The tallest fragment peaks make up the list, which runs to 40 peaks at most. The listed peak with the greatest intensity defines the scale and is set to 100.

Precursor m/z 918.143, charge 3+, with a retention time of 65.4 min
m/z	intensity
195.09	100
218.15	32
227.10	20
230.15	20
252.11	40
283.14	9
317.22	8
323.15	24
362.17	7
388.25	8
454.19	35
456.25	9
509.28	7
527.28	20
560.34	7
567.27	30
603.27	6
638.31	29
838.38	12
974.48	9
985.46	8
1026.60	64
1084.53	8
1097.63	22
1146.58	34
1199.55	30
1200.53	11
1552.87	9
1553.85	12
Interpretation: GHGAMIAAEFVDPETKAPNAALTAAVAK at M+1
Match confidence: good, 90%
Mods: none
Formula: C121H195N33O38S
Share of listed intensity explained: 87%
Neutral mass: 2751.407 Da (M+1 peak)
Order taken from the database: G1-H2, A8-E9, P13-K16, P18-L22, A27-K28
Assigned peaks:
* 195.09 = b2
* 218.15 = y2
* 227.10 = PE internal
* 230.15 = y5²⁺
* 252.11 = b3
* 283.14 = APN internal
* 317.22 = y3
* 323.15 = b4
* 362.17 = FVD internal
* 388.25 = y4
* 454.19 = b5
* 456.25 = PETK internal
* 527.28 = PETKA internal
* 560.34 = y6
* 567.27 = b6
* 638.31 = b7
* 838.38 = b9
* 985.46 = b10
* 1026.60 = y11
* 1084.53 = b11
* 1097.63 = y12
* 1199.55 = b12
* 1552.87 = y16

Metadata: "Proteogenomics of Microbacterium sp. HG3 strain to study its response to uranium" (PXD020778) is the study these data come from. The analysed material came from Microbacterium sp. Experimental condition: strain: HG3. Digestion was done with trypsin. Instrument used: Q Exactive HF.